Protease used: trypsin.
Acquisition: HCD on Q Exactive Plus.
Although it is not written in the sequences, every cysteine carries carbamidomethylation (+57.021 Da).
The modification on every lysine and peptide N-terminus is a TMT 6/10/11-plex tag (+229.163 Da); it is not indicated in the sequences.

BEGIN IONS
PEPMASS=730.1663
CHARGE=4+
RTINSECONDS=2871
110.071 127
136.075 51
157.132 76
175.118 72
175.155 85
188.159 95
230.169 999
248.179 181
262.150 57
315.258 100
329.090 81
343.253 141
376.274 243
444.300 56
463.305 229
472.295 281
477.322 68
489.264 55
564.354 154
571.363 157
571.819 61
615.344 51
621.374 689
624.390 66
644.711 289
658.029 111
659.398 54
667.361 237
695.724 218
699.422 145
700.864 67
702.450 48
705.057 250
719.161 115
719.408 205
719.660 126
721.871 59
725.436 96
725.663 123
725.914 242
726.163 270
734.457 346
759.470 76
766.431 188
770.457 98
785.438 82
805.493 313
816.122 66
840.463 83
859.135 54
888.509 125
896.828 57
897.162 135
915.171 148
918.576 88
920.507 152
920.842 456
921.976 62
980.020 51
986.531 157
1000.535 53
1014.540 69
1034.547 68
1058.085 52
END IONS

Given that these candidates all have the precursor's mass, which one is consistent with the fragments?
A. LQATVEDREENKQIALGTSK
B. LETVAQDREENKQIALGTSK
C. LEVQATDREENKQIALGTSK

C = LEVQATDREENKQIALGTSK.

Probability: 99%
Fragment assignments:
whole tag 230.169
a1 315.258
b1 343.253
y1 376.274
a2 444.300
y2 463.305
b2 472.295
y3 564.354
b3 571.363
b8(2+) 571.819
y4 621.374
y13(3+) 644.711
b13(3+) 667.361
b4 699.422
b10(2+) 700.864
y9(2+) 702.450
b14(3+) 705.057
precursor-H2O(4+) 725.663
precursor-NH3(4+) 725.914
precursor-NH3(4+) 13C 726.163
y5 734.457
y10(2+) 759.470
b16(3+) 766.431
b5 770.457
b17(3+) 785.438
y6 805.493
y18(3+) 816.122
y19(3+) 859.135
y12(2+) 888.509
y7 918.576
b7 986.531
b13(2+) 1000.535